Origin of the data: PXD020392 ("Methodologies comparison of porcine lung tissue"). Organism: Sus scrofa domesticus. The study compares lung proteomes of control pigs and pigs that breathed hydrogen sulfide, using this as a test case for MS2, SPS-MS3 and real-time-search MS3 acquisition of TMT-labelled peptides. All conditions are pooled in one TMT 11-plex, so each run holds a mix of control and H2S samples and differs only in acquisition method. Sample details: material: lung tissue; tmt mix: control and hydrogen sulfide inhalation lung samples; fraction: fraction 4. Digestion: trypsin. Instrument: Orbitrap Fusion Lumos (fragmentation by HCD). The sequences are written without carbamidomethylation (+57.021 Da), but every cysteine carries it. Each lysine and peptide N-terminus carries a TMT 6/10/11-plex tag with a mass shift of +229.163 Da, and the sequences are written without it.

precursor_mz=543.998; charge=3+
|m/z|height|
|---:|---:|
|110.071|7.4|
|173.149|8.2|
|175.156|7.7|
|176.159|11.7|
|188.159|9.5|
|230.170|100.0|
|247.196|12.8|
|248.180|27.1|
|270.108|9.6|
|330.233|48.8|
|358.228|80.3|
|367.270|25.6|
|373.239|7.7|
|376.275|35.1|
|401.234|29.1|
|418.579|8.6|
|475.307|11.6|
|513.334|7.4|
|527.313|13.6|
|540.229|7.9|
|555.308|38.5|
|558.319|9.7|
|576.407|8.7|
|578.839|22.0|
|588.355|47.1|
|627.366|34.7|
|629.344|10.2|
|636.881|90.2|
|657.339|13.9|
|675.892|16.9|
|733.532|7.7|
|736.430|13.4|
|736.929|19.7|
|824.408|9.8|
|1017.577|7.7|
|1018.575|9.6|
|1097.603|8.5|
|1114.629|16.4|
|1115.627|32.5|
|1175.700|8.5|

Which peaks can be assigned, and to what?
y1 +K	376.275
y2 +K	733.532
y2^2+	367.270
y4^2+ +TD	475.307
y6 +PE	1175.700
y6^2+	588.355
y7^2+ +P	636.881
b1 +Q	358.228
a1	330.233
int(PPETD)	540.229
intact tag	230.170

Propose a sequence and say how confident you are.
  QPPETDKK: 99%

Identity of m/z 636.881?
The ion observed at m/z 636.881 is y7^2+. It represents the last 7 residues (PPETDKK), charge 2+.

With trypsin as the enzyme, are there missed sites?
1 missed, following K7.

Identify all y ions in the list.
y1, y2, y4, y6 and y7.

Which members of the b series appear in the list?
b1.